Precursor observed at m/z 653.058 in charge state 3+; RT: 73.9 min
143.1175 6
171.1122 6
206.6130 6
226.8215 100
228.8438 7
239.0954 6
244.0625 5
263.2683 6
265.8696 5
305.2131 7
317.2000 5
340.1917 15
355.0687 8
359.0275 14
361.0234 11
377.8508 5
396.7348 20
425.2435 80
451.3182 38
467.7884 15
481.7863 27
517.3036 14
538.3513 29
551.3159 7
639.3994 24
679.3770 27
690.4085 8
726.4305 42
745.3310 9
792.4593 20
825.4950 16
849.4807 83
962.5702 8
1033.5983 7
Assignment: [TMTpro]-VM[Oxidation]AGLGIAVVSTSK[TMTpro]
Estimated confidence: very strong
Mods: a TMTpro tag on the N-terminus, oxidation on M2 and a TMTpro tag on K14
Bond coverage: 11 of 13
Precursor neutral mass: 1956.152 Da
Stretches of unproven order: V1-M2, A3-G4
Identified fragments:
m/z 849.4807: b6
m/z 726.4305: y4
m/z 451.3182: y1
m/z 538.3513: y2
m/z 679.3770: b4
m/z 639.3994: y3
m/z 792.4593: b5
m/z 825.4950: y5
m/z 962.5702: b7
m/z 1033.5983: b8
m/z 551.3159: b2
m/z 305.2131: tag ion
m/z 171.1122: internal-GL
m/z 143.1175: internal-GL-CO

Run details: The peptides come from proteins digested with trypsin. Tandem mass spectra were obtained on Orbitrap Fusion Lumos.